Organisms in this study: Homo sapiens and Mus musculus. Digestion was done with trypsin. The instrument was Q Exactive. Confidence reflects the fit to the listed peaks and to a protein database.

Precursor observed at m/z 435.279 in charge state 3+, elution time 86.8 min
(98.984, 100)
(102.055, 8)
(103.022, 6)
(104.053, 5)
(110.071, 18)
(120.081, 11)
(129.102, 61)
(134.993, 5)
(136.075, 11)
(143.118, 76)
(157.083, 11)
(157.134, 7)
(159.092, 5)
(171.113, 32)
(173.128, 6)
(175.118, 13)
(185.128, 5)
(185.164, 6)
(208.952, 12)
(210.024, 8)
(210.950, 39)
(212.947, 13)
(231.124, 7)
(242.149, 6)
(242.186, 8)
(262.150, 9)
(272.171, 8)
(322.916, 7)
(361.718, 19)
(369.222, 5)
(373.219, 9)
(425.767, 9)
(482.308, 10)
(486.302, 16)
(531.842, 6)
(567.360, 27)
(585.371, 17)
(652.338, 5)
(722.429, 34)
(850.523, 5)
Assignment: GLAVLKHVLTPR, 99%
Modified residues: none
Elemental formula: C60H106N18O14
Monoisotopic mass: 1302.8136 Da
Bonds covered: 10 of 11
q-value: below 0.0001
Stretches of unproven order: G1-L2
Peak identities: 143.12 [a2+] | 722.43 [y6+] | 171.11 [b2+] | 567.36 [y10++] | 361.72 [y6++] | 110.07 [H immonium] | 585.37 [y5+] | 486.30 [y4+] | 175.12 [y1+] | 482.31 [y8++] | 425.77 [y7++] | 373.22 [y3+] | 242.19 [int(LK)] | 272.17 [y2+] | 157.13 [int(LA-CO)] | 531.84 [y9++] | 242.15 [b3+] | 850.52 [y7+] | 185.13 [int(LA)]